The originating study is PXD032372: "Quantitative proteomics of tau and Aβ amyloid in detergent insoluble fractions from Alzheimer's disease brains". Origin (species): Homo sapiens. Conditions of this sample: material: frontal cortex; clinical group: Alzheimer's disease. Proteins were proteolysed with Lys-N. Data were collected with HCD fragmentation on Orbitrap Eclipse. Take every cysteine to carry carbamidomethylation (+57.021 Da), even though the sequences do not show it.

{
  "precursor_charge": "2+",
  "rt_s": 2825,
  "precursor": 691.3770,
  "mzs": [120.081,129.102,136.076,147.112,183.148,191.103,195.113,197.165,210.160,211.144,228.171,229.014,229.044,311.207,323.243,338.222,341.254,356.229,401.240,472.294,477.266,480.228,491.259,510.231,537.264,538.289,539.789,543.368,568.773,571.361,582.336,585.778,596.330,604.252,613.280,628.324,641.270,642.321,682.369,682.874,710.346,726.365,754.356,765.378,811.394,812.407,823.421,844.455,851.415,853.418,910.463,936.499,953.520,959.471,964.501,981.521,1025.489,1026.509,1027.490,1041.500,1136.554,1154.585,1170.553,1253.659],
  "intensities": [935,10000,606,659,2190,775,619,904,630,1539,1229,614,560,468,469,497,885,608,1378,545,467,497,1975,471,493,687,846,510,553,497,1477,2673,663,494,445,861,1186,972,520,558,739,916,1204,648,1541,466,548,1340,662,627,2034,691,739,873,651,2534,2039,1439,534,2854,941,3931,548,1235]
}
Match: KVIMVTGDHPITA, confident, 99%
Monoisotopic mass: 1380.7435 Da
Bonds covered: 10 of 12
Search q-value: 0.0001
Order taken from the database: G7-D8, T12-A13
Annotation: 191.103 y2; 210.160 b2-18; 211.144 b2-17; 228.171 b2; 323.243 b3-18; 341.254 b3; 401.240 y4; 472.294 b4; 491.259 b9(2+); 539.789 b10(2+); 543.368 a5; 571.361 b5; 596.330 b11(2+); 682.369 precursor-18(2+); 682.874 precursor-17(2+); 710.346 y7; 811.394 y8; 844.455 b8; 910.463 y9; 953.520 a9; 964.501 b9-17; 981.521 b9; 1041.500 y10; 1154.585 y11; 1253.659 y12
Further peaks fit a co-eluting peptide: KVQPYLDDFQK [z=2] - 147.112 y1; 356.229 b3; 537.264 y4; 765.378 y6; 1025.489 y8